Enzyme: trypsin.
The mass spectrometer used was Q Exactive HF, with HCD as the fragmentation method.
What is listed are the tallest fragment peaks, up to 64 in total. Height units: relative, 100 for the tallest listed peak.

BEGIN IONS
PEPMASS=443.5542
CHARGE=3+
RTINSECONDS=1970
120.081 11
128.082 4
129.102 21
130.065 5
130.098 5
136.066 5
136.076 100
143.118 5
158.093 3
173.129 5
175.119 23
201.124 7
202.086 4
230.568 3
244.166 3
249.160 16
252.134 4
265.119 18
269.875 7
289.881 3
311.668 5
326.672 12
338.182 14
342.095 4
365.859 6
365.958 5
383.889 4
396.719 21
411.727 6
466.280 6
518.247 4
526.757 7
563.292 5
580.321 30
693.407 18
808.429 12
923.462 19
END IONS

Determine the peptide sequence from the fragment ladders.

Neutral precursor mass: 1327.641 Da, from m/z 443.5542 at charge 3+.

Beginning at water plus a proton (19.018), read the y ions from the C-terminus:
y1 175.119: +156.101 = R
y2 338.182: +163.063 = Y
y3 466.280: +128.098 = K
y4 580.321: +114.041 = N
y5 693.407: +113.086 = L/I
y6 808.429: +115.022 = D
y7 923.462: +115.033 = D
Spacing between the final y ion and MH+: 405.19 = a gap of unknown composition

From these steps alone: [gap 405.19]DDLNKYR. Each L may be isoleucine.

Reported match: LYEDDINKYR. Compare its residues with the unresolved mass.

- LYE: calculated 405.190, observed 405.19
Peptide mass: 1327.641 Da (calculated).

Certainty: confident
Peak identities:
  136.076 immonium Y
  158.093 y1-NH3
  175.119 y1
  249.160 a2
  338.182 y2
  466.280 y3
  518.247 y8-NH3^2
  526.757 y8^2
  563.292 y4-NH3
  580.321 y4
  693.407 y5
  808.429 y6
  923.462 y7